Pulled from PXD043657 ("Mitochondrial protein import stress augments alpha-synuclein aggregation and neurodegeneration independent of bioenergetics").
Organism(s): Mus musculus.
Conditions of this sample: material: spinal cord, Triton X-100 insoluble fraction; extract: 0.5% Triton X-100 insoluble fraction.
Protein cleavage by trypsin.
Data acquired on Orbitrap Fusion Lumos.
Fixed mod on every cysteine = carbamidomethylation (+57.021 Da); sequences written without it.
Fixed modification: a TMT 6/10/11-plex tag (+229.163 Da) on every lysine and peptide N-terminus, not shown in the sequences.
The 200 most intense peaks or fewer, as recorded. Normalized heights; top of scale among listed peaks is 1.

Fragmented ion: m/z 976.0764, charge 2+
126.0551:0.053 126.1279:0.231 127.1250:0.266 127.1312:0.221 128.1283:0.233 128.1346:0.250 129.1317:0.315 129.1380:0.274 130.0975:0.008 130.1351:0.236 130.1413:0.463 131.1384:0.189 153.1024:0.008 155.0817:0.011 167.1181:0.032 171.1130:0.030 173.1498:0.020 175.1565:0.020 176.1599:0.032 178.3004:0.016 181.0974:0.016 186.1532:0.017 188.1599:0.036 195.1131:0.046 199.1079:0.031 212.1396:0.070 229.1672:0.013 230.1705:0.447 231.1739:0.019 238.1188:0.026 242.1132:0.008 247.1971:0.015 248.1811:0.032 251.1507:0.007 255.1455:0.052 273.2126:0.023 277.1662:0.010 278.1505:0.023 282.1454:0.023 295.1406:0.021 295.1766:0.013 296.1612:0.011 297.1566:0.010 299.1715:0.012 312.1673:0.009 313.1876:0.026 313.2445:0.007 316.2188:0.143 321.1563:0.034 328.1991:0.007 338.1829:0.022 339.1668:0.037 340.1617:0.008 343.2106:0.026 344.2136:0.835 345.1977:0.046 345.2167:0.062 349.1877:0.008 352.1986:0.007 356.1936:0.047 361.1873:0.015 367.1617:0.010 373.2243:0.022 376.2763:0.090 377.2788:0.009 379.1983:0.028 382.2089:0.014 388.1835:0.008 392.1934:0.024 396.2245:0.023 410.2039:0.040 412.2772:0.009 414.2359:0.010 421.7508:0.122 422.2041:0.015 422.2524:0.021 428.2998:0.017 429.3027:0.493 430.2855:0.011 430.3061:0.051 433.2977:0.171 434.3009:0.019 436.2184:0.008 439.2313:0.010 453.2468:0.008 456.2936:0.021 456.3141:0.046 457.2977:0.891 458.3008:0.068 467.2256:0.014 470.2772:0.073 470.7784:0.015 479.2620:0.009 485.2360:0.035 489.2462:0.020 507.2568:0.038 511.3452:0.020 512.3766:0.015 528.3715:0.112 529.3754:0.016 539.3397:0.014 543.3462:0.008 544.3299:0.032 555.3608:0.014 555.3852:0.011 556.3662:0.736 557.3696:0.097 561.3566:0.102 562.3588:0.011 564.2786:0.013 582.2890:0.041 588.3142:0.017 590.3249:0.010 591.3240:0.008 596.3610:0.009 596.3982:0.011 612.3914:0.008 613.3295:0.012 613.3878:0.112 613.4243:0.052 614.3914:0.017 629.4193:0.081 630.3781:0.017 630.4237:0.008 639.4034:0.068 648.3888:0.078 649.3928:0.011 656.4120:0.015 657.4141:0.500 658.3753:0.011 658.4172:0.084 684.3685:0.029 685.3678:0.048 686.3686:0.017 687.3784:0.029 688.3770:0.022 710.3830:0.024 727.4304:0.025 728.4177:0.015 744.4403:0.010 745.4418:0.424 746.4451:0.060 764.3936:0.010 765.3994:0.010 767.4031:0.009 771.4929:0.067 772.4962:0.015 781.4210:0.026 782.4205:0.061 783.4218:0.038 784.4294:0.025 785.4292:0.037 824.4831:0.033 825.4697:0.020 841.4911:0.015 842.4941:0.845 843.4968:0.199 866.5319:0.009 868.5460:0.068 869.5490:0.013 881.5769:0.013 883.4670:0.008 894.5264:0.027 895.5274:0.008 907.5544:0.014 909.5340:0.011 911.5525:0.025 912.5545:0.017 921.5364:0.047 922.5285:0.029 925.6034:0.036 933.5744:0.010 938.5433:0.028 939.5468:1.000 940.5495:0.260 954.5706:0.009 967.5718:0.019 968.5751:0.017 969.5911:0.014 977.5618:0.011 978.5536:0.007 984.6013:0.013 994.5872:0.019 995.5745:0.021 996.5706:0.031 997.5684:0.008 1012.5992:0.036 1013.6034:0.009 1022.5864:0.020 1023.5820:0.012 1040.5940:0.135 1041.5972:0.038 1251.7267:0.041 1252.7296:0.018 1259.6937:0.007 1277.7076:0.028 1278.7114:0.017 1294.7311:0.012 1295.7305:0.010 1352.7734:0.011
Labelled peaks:
  376.2763 y1+ +K
  433.2977 y2+ +G
  561.3566 y3+ +Q
  648.3888 y4+ +S
  745.4418 y5+ +P
  842.4941 y6+ +P
  939.5468 y7+ +P
  470.2772 y7++
  1040.5940 y8+ +T
  1294.7311 y10+ +PR(cit)
  344.2136 b1+ +N
  457.2977 b2+ +I
  556.3662 b3+ +V
  657.4141 b4+ +T
  911.5525 b6+ +PR(cit)
  1012.5992 b7+ +T
  543.3462 y3-H2O+
  544.3299 y3-NH3+
  630.3781 y4-H2O+
  727.4304 y5-H2O+
  728.4177 y5-NH3+
  824.4831 y6-H2O+
  825.4697 y6-NH3+
  921.5364 y7-H2O+
  922.5285 y7-NH3+
  1022.5864 y8-H2O+
  1277.7076 y10-NH3+
  539.3397 b3-NH3+
  639.4034 b4-H2O+
  894.5264 b6-NH3+
  994.5872 b7-H2O+
  995.5745 b7-NH3+
  316.2188 a1+
  429.3027 a2+
  528.3715 a3+
  629.4193 a4+
  984.6013 a7+
  167.1181 int. PP-CO
  171.1130 int. TP-CO
  181.0974 int. TP-H2O
  195.1131 int. PP
  199.1079 int. TP
  255.1455 int. PR(cit)
  278.1505 int. TPP-H2O
  282.1454 int. PPS
  296.1612 int. TPP
  338.1829 int. TPR(cit)-H2O
  356.1936 int. TPR(cit)
  379.1983 int. PPPS
  410.2039 int. PPSQ
  453.2468 int. PR(cit)TP
  467.2256 int. PPSQG
  507.2568 int. PPPSQ
  564.2786 int. PPPSQG
  230.1705 intact tag
  126.1279 reporter
  127.1250 reporter
  127.1312 reporter
  128.1283 reporter
  128.1346 reporter
  129.1317 reporter
  129.1380 reporter
  130.1351 reporter
  130.1413 reporter
  131.1384 reporter
  231.1739 intact tag 13C
  345.2167 b1+ 13C
  377.2788 y1+ 13C
  430.3061 a2+ 13C
  434.3009 y2+ 13C
  458.3008 b2+ 13C
  470.7784 y7++ 13C
  529.3754 a3+ 13C
  557.3696 b3+ 13C
  562.3588 y3+ 13C
  630.4237 a4+ 13C
  649.3928 y4+ 13C
  658.4172 b4+ 13C
  746.4451 y5+ 13C
  843.4968 y6+ 13C
  895.5274 b6-NH3+ 13C
  912.5545 b6+ 13C
  940.5495 y7+ 13C
  1013.6034 b7+ 13C
  1023.5820 y8-H2O+ 13C
  1041.5972 y8+ 13C
  1278.7114 y10-NH3+ 13C
  1295.7305 y10+ 13C
Top hit: NIVTPR(cit)TPPPSQGK
Certainty: high
Other contenders: none close
Formula: C81[13C]8H149N21[15N]2O25 | Calculated monoisotopic mass: 1950.1304 Da | Precursor error: +4.0 ppm | Cleavages seen: 12 of 13 | Protein: Myelin basic protein (Mbp, P04370) | Position in protein: 223-236 | Species: Mus musculus | Measured neutral mass: 1950.138 Da | Order not fixed by the main ion series: P5-R6